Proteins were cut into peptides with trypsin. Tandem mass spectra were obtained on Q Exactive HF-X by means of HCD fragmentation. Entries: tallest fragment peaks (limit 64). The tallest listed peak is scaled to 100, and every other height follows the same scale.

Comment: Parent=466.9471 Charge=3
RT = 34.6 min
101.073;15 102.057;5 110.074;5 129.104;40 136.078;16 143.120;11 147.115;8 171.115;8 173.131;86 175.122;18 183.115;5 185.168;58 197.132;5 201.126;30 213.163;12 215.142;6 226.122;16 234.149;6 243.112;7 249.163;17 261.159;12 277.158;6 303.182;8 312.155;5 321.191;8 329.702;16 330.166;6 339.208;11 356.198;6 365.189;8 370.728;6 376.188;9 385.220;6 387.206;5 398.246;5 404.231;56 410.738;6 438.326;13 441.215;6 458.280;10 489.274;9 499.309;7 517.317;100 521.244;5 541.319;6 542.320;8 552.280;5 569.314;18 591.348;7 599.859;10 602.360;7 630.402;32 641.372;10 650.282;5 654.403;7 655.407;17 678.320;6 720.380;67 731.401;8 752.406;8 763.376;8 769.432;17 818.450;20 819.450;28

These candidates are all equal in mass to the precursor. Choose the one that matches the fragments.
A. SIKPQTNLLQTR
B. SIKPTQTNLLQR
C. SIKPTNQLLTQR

C, that is, SIKPTNQLLTQR.

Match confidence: 99%
Peak labels:
m/z 517.32: y4
m/z 173.13: a2
m/z 404.23: y3
m/z 630.40: y5
m/z 201.13: b2
m/z 175.12: y1
m/z 769.43: b7
m/z 101.07: imm. Q
m/z 641.37: b6
m/z 599.86: y10^2
m/z 303.18: y2
m/z 321.19: b6^2
m/z 752.41: b7-17
m/z 591.35: y10-17^2
m/z 499.31: y4-18
m/z 243.11: internal-NQ
m/z 370.73: y6-18^2
m/z 215.14: internal-LT
m/z 356.20: internal-NQL
m/z 385.22: b7^2
m/z 441.22: internal-PTNQ
m/z 387.21: y3-17
m/z 183.12: b2-18
m/z 197.13: internal-LT-18
Likely interfering peptide: LSEIIDNK/2 at m/z 466.26, with y1 147.12, y2 261.16, y3 376.19, y4 489.27, y5 602.36, y6 731.40